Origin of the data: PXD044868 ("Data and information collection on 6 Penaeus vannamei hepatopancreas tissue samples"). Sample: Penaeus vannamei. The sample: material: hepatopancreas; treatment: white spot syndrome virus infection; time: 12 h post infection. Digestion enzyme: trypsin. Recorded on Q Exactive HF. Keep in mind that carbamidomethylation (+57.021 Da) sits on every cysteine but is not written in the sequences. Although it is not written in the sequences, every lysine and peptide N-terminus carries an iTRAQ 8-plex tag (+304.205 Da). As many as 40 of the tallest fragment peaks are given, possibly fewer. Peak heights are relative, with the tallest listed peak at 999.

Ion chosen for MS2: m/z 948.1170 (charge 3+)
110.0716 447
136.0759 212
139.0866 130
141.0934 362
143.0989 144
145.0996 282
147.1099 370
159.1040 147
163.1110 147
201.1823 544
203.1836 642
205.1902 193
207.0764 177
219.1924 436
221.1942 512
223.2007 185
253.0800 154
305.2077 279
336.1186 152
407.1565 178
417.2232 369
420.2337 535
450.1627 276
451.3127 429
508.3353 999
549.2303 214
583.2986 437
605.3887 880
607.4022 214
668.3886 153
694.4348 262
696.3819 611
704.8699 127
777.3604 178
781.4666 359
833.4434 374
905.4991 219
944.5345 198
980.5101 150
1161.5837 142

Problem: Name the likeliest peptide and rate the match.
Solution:
1. DYIHFTQDDNQGCYSSVGK - 99%

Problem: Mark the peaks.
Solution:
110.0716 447 Imm-H
136.0759 212 Imm-Y
139.0866 130 ?
141.0934 362 ?
143.0989 144 ?
145.0996 282 ?
147.1099 370 ?
159.1040 147 ?
163.1110 147 ?
201.1823 544 ?
203.1836 642 ?
205.1902 193 ?
207.0764 177 ?
219.1924 436 ?
221.1942 512 ?
223.2007 185 ?
253.0800 154 ?
305.2077 279 tag ion
336.1186 152 ?
407.1565 178 ?
417.2232 369 b4 2+
420.2337 535 b1
450.1627 276 ?
451.3127 429 y1
508.3353 999 y2
549.2303 214 ?
583.2986 437 b2
605.3887 880 ?
607.4022 214 y3
668.3886 153 a3
694.4348 262 y4
696.3819 611 b3
704.8699 127 ?
777.3604 178 b10 2+
781.4666 359 y5
833.4434 374 b4
905.4991 219 ?
944.5345 198 y6
980.5101 150 b5
1161.5837 142 y8

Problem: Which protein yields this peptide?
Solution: Metalloendopeptidase (C7M84_021846, A0A423S926), residues 113 to 131.

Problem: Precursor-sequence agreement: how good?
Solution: Compared with the calculated m/z (948.1236), the error amounts to -6.9 ppm.

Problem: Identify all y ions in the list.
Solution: y1, y2, y3, y4, y5, y6 and y8.

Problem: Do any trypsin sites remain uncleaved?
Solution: There are none.